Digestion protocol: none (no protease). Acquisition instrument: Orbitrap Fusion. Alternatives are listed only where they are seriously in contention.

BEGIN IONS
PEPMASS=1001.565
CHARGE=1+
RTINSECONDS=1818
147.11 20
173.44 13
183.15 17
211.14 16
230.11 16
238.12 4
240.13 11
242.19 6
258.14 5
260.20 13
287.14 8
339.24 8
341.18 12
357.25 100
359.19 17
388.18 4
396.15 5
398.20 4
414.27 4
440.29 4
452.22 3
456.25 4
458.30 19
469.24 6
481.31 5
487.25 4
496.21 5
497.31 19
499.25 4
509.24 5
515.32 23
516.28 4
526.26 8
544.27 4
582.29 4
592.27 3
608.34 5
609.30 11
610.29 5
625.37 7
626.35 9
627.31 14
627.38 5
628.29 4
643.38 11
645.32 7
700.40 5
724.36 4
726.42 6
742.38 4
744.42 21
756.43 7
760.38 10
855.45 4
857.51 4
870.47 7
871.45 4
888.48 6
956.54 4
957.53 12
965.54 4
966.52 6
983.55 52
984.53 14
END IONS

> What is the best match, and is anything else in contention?
GSITQGTPLK (prob. 0.99)

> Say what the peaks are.
ion	m/z
y1	147.11
int. PL-CO	183.15
int. PL	211.14
int. TQ	230.11
y2-H2O	242.19
b3	258.14
y2	260.20
int. TQG	287.14
y3-H2O	339.24
y3	357.25
b4	359.19
int. TQGT	388.18
y4-H2O	440.29
y4	458.30
b5-H2O	469.24
b5	487.25
y5-H2O	497.31
y5	515.32
a6	516.28
b6-H2O	526.26
b6	544.27
y6-H2O	625.37
y6-NH3	626.35
b7-H2O	627.31
b7-NH3	628.29
y6	643.38
b7	645.32
b8-H2O	724.36
y7-H2O	726.42
b8	742.38
y7	744.42
b9	855.45
y8	857.51
parent-H2O	983.55
parent-NH3	984.53

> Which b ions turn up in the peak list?
b3, b4, b5, b6, b7, b8 and b9.

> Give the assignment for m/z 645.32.
That's b7 at m/z 645.32, in other words the first 7 residues (GSITQGT), charge 1+.